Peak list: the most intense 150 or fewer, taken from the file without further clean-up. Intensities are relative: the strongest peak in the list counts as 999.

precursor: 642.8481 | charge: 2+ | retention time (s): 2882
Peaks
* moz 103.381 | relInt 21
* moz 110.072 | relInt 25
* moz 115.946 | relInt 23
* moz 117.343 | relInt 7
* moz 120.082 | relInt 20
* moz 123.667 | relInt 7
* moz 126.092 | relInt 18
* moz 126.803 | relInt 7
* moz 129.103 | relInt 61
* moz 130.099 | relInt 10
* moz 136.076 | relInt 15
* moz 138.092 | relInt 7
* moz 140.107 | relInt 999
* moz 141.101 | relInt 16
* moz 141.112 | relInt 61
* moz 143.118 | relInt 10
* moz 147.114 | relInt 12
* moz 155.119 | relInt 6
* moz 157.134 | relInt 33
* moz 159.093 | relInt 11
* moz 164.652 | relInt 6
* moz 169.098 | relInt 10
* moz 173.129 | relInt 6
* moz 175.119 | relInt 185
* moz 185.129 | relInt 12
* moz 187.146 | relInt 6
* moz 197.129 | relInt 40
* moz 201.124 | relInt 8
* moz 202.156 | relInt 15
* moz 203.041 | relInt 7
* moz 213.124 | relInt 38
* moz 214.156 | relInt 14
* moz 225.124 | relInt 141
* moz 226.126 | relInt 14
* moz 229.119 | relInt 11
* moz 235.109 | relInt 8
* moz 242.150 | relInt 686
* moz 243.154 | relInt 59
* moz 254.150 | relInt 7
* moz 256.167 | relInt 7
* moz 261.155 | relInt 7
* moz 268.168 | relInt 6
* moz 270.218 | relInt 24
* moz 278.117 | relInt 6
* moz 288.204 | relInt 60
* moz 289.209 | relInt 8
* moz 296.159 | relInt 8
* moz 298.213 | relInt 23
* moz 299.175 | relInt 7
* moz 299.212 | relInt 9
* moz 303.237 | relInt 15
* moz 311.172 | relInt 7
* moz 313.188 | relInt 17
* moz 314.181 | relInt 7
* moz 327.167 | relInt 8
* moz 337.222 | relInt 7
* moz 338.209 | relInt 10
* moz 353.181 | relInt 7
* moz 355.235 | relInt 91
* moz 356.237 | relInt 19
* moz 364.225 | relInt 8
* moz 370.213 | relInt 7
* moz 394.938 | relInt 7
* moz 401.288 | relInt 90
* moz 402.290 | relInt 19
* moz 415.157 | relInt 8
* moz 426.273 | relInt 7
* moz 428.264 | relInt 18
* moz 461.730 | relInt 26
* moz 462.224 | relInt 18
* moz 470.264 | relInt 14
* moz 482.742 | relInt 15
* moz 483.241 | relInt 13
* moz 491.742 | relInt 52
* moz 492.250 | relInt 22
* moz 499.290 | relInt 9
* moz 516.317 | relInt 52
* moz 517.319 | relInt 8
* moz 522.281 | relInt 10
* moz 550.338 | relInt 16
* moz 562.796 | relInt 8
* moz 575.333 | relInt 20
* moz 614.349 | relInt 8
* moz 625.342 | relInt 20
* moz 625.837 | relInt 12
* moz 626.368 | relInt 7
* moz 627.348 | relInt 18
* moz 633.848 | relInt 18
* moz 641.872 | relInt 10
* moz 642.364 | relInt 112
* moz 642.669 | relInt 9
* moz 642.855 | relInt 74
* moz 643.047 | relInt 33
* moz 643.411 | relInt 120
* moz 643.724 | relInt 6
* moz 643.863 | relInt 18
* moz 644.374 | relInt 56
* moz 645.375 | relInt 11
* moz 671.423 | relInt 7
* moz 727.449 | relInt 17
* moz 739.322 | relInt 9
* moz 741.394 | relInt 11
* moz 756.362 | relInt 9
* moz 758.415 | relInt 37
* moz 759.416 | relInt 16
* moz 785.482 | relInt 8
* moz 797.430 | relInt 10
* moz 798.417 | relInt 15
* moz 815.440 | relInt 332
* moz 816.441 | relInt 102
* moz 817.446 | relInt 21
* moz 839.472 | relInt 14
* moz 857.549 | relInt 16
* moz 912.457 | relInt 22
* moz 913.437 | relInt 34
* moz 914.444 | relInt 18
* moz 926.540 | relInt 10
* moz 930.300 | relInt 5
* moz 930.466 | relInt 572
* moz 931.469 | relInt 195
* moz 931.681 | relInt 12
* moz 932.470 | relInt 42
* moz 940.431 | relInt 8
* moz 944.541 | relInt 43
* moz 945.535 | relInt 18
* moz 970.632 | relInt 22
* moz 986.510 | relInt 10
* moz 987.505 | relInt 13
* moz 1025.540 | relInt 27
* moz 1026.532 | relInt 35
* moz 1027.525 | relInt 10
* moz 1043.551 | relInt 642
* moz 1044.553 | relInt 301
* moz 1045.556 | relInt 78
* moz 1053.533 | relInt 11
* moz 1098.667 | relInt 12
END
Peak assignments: [(175.119, "y1"), (288.204, "y2"), (401.288, "y3"), (516.317, "y4"), (758.415, "y6"), (815.440, "y7"), (930.466, "y8"), (1043.551, "y9"), (522.281, "y9++"), (242.150, "b2"), (355.235, "b3"), (470.264, "b4"), (499.290, "y4-NH3"), (626.368, "y5-H2O"), (627.348, "y5-NH3"), (314.181, "y5-NH3++"), (741.394, "y6-NH3"), (797.430, "y7-H2O"), (798.417, "y7-NH3"), (912.457, "y8-H2O"), (913.437, "y8-NH3"), (1025.540, "y9-H2O"), (1026.532, "y9-NH3"), (225.124, "b2-NH3"), (337.222, "b3-H2O"), (338.209, "b3-NH3"), (214.156, "a2"), (633.848, "prec-H2O++"), (642.855, "prec++"), (201.124, "internal-LD-CO"), (229.119, "internal-LD"), (270.218, "internal-K(prop)L-CO"), (298.213, "internal-K(prop)L"), (415.157, "internal-DGNQ"), (226.126, "b2-NH3 iso1"), (243.154, "b2 iso1"), (289.209, "y2 iso1"), (356.237, "b3 iso1"), (402.290, "y3 iso1"), (517.319, "y4 iso1"), (759.416, "y6 iso1"), (816.441, "y7 iso1"), (817.446, "y7 iso2"), (914.444, "y8-NH3 iso1"), (931.469, "y8 iso1"), (932.470, "y8 iso2"), (1044.553, "y9 iso1"), (1045.556, "y9 iso2")]
Shortlist:
- GK(prop)LDGNQDLIR (confidence 90%)
Calculated mass: 1283.6834 Da
Matched intensity: 62%
Bond coverage: 8 of 10
Protein: Isocitrate dehydrogenase [NADP], mitochondrial (IDH2, P48735)
Position in protein: 383-393
Species: Homo sapiens
Stretches of unproven order: G1-K2, N6-Q7

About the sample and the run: Material from Homo sapiens was analysed. Experimental condition: strain: U2OS; material: cells (histone gel bands from total extract). The peptides result from digestion with trypsin. Instrument: Q Exactive HF (fragmentation by HCD).